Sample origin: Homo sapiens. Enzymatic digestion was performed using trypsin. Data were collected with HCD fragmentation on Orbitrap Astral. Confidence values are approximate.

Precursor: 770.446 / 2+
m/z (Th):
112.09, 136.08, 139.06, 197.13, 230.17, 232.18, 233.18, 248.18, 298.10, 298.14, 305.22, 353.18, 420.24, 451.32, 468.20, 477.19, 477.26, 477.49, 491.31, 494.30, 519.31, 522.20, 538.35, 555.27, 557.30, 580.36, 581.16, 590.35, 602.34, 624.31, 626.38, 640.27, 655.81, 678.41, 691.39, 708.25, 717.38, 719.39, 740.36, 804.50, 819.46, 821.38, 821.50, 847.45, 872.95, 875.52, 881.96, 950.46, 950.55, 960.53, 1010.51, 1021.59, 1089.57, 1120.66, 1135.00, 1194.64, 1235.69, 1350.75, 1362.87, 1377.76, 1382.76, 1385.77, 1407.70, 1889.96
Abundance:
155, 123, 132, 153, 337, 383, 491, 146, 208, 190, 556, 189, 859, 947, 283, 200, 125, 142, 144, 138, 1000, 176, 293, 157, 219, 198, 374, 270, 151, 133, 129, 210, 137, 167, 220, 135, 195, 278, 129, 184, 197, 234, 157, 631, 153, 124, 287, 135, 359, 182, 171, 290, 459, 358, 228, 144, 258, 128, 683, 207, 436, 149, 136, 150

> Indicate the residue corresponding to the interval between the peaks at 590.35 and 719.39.
The observed gap, 129.04, agrees with the residue mass of glutamate (E), 129.04.

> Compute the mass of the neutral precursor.
It is 1538.877 Da, since (m/z − 1.00728) × 2 gives that value.

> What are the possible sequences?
{"[TMTpro]-DVAEQLEK[TMTpro]": "almost certain, 99%"}

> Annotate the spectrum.
| m/z | ion |
|---|---|
| 451.32 | y1 |
| 580.36 | y2 |
| 821.50 | y4 |
| 950.55 | y5 |
| 1021.59 | y6 |
| 1120.66 | y7 |
| 420.24 | b1 |
| 519.31 | b2 |
| 590.35 | b3 |
| 719.39 | b4 |
| 847.45 | b5 |
| 960.53 | b6 |
| 1089.57 | b7 |
| 491.31 | a2 |
| 691.39 | a4 |
| 305.22 | whole tag |

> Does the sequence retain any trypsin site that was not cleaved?
Count: 0.